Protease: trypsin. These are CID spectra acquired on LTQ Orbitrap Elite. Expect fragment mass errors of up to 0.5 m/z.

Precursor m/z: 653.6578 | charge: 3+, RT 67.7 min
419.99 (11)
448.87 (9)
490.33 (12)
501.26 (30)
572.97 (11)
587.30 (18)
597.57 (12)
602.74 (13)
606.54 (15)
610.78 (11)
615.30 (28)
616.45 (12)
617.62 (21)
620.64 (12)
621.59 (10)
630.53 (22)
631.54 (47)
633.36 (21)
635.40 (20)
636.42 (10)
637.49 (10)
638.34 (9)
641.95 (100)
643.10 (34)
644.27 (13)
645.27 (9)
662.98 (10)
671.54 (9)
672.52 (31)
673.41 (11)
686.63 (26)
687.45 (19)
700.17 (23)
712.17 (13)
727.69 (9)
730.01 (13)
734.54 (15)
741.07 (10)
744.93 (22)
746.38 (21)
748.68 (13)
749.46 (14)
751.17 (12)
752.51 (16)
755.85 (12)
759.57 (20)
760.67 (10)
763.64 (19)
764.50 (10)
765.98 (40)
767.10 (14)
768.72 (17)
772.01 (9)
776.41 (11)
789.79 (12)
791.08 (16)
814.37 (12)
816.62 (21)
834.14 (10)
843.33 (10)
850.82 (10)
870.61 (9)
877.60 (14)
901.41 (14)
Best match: AASEEVINMLSQANPQTR (confidence 90%)
Monoisotopic mass: 1957.9527 Da
Backbone bonds with an ion: 5 of 17
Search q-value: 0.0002
Residues the ladder does not order: A1-V6, N8-L10, S11-A13, P15-R18
Annotated peaks: y4 at 501.26 | y5 +N at 615.30 | y8 +SQA at 901.41 | y11(2+) +NML at 630.53 | b6 at 587.30 | b13(2+) at 672.52 | b14(2+) +N at 730.01 | y7 or b8 at 814.37 | y5 isotope at 616.45